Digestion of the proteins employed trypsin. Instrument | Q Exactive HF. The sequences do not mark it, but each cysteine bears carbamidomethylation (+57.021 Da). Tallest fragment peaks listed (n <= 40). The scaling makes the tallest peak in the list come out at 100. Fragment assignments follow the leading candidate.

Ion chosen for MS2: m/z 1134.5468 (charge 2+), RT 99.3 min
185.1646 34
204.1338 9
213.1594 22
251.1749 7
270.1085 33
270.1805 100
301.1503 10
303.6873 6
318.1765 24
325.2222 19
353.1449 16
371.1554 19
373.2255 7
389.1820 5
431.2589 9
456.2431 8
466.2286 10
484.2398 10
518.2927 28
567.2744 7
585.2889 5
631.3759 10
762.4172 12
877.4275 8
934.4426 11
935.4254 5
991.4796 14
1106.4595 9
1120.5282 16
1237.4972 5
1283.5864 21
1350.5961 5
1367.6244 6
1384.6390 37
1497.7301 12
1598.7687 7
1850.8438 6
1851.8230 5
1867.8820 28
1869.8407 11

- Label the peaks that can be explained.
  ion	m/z
b3	270.18
y12	1384.64
a2	185.16
int. PGD	270.11
y5	518.29
y17	1867.88
y3	318.18
b2	213.16
y11	1283.59
int. PGDT	371.16
y10	1120.53
y9	991.48
y7	762.42
y13	1497.73
y17++	934.44
y3-NH3	301.15
int. PGDTI	484.24
y6	631.38
y2	204.13
y4	431.26
y14	1598.77
y12-NH3	1367.62
y17-NH3	1850.84
int. PGDTIT	585.29

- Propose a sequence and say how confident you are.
  VIGMPGDTITYENDMLSINGK (very high)

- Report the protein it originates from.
  Signal peptidase I (lepB, A0AAX1K2A8), residues 73 to 93 (not unique: other genes encoding it, 1).

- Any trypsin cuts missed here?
  There are none.